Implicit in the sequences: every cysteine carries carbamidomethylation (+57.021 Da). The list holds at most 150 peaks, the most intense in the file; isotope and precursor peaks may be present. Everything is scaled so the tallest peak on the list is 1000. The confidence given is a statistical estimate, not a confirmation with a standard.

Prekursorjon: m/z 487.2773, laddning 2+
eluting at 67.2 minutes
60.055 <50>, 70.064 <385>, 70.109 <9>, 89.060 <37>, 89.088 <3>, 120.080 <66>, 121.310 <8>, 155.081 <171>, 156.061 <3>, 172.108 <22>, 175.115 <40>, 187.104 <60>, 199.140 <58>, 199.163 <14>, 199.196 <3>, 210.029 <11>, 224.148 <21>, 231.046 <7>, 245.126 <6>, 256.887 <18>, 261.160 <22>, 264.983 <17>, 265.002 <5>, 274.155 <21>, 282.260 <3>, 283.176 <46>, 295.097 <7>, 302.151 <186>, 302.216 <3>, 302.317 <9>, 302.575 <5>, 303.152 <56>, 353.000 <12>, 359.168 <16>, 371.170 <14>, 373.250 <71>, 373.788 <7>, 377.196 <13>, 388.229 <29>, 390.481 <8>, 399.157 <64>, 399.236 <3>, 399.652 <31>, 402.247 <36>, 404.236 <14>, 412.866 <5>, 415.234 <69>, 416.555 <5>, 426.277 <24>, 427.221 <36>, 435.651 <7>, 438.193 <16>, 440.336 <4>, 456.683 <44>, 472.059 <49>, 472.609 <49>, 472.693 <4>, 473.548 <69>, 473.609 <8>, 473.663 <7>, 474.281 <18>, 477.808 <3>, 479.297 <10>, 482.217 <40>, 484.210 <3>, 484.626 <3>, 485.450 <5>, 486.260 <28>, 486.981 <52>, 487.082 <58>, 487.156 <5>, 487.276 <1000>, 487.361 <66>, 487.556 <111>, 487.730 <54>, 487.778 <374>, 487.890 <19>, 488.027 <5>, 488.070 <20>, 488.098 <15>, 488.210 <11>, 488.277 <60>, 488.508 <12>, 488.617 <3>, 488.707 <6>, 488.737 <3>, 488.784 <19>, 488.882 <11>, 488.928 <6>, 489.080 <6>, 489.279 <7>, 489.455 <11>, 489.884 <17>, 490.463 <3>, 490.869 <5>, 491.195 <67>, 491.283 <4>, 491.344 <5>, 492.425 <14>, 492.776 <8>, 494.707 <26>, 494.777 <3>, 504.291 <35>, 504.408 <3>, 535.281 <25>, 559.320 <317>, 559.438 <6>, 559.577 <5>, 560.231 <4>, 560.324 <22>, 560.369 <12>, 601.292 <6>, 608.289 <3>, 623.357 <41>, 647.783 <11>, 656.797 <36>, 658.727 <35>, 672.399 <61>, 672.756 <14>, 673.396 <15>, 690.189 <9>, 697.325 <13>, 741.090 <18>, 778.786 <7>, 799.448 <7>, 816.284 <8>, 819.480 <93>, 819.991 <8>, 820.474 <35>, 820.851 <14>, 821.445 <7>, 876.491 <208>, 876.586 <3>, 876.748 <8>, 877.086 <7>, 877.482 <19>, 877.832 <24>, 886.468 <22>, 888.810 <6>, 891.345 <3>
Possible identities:
1. PGFLADVVR	high, 98%
Modified residues: none
Chemical formula: C45H72N12O12
Monoisotopic mass: 972.5393 Da
Intensity explained: 50%
Neutral mass: 972.540 Da
Order taken from the database: A5-D6
Ions assigned: 175.115 y1 | 373.250 y3 | 559.320 y5 | 672.399 y6 | 819.480 y7 | 876.491 y8 | 155.081 b2 | 302.151 b3 | 415.234 b4 | 601.292 b6 | 799.448 b8 | 274.155 a3 | 487.276 parent^2 | 261.160 internal FL | 70.064 Imm-P | 120.080 Imm-F | 673.396 y6 iso1

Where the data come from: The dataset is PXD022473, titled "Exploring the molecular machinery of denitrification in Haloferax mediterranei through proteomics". Derived from Haloferax mediterranei ATCC 33500. Proteins were proteolysed with trypsin. Ion dissociation was performed by CID.